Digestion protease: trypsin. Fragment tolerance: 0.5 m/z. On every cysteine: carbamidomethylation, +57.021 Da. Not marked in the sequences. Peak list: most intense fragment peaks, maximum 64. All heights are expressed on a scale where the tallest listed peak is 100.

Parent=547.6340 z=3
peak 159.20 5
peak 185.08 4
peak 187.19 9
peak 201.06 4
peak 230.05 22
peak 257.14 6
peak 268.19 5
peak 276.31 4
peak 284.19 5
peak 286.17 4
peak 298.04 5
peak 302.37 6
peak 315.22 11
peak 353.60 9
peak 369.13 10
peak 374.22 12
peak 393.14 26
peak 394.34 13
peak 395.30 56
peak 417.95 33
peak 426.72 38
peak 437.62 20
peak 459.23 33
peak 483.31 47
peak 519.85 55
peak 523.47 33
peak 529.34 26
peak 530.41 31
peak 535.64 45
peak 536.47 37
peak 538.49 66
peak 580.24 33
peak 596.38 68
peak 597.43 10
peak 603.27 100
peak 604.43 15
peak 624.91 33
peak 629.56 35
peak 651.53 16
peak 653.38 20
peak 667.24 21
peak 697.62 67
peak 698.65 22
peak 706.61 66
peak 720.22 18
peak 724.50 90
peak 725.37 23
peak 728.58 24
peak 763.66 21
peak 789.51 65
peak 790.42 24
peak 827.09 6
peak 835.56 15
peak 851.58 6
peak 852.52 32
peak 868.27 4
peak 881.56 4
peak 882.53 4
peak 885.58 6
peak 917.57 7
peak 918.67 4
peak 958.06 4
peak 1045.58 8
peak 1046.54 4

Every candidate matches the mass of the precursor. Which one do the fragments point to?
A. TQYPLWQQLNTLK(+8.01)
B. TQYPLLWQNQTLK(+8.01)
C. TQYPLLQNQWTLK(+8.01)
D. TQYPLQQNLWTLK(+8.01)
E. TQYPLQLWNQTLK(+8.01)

It is A, TQYPLWQQLNTLK(+8.01).

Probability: 0.99
Fragment assignments:
268.19: y2 +LK(+8.01)
369.13: y3 +T
185.08: y3^2
483.31: y4 +N
596.38: y5 +L
724.50: y6 +Q
852.52: y7 +Q
426.72: y7^2
519.85: y8^2 +W
624.91: y10^2 +PL
706.61: y11^2 +Y
230.05: b2 +TQ
393.14: b3 +Y
603.27: b5 +PL
789.51: b6 +W
395.30: b6^2
917.57: b7 +Q
459.23: b7^2
1045.58: b8 +Q
523.47: b8^2
580.24: b9^2 +L
159.20: immonium W
597.43: y5 M+1
604.43: b5 M+1
725.37: y6 M+1
790.42: b6 M+1
918.67: b7 M+1
1046.54: b8 M+1